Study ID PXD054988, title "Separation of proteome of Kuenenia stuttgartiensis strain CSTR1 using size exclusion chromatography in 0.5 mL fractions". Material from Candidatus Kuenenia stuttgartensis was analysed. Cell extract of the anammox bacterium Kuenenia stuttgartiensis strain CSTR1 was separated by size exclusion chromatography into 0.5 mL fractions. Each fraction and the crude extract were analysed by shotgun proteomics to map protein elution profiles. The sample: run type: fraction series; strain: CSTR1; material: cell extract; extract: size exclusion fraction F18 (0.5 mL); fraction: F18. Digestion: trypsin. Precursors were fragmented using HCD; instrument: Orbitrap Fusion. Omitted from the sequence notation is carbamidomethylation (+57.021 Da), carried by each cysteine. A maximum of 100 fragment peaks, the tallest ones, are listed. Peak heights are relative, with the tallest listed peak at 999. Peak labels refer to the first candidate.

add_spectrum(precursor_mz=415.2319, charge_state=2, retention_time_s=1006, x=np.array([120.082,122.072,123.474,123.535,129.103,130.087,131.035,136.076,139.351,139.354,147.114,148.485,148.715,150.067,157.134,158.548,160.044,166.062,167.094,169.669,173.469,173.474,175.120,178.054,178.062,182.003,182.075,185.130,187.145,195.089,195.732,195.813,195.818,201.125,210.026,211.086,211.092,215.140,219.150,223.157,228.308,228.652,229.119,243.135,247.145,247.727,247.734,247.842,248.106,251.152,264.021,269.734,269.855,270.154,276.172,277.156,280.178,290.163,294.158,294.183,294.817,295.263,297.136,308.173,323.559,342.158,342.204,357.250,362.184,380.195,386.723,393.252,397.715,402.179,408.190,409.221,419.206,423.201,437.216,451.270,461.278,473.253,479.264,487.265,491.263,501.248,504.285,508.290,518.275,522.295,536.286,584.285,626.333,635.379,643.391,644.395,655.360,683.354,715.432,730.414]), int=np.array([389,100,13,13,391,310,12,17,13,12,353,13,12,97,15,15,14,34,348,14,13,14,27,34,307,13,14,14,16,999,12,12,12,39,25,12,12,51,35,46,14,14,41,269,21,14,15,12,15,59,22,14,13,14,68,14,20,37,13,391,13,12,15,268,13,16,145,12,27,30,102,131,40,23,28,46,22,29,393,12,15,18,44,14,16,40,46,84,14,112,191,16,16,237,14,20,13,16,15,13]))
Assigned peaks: {"y1": 147.114, "y2": 294.183, "y3": 393.252, "y4": 522.295, "y5": 635.379, "y6^2+": 386.723, "b2": 195.089, "b3": 308.173, "b4": 437.216, "b5": 536.286, "b6": 683.354, "y1-H2O": 129.103, "y1-NH3": 130.087, "y2-H2O": 276.172, "y2-NH3": 277.156, "y4-H2O": 504.285, "b3-H2O": 290.163, "b4-H2O": 419.206, "b5-H2O": 518.275, "a2": 167.094, "a3": 280.178, "a4": 409.221, "a5": 508.290, "a6": 655.360, "int. EV-CO": 201.125, "int. IE-CO": 215.140, "int. VF-CO": 219.150, "int. HI-CO": 223.157, "int. EV": 229.119, "int. IE": 243.135, "int. VF": 247.145, "int. HI": 251.152, "int. IEV": 342.204, "int. HIE-H2O": 362.184, "int. HIE": 380.195, "int. HIEV": 479.264, "immonium F": 120.082}
Ranked matches: {"GHIEVFK": "99%"}
Elemental formula: C39H60N10O10; Monoisotopic mass: 828.4494 Da; Precursor error: -0.2 ppm; Bonds covered: 6 of 6